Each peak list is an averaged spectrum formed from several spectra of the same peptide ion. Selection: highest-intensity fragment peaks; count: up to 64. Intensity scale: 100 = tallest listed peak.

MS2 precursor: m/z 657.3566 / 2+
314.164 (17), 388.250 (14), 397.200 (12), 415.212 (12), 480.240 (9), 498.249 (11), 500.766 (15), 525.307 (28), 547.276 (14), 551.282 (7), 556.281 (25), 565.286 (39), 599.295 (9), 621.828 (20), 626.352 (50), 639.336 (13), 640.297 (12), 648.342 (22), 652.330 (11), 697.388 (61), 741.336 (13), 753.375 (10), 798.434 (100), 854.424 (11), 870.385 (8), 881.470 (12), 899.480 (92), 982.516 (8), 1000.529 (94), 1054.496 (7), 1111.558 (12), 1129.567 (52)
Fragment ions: 388.250 is y3 +QLK; 525.307 is y4 +H; 626.352 is y5 +T; 697.388 is y6 +A; 798.434 is y7 +T; 899.480 is y8 +T; 1000.529 is y9 +T; 500.766 is y9++; 1129.567 is y10 +E; 565.286 is y10++; 621.828 is y11++ +L; 314.164 is b3 +ALE; 415.212 is b4 +T; 1054.496 is b10; 881.470 is y8-H2O; 982.516 is y9-H2O; 1111.558 is y10-H2O; 556.281 is y10-H2O++; 397.200 is b4-H2O; 498.249 is b5-H2O; 599.295 is b6-H2O; 648.342 is precursor-H2O++
Likeliest peptide: ALETTTATHQLK (99%)
Modifications: none; Share of listed intensity explained: 87%; Cleavages seen: 10 of 11; Order not shown by the fragments: L11-K12

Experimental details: The sample under study is from Zea mays. The method of fragmentation was CID.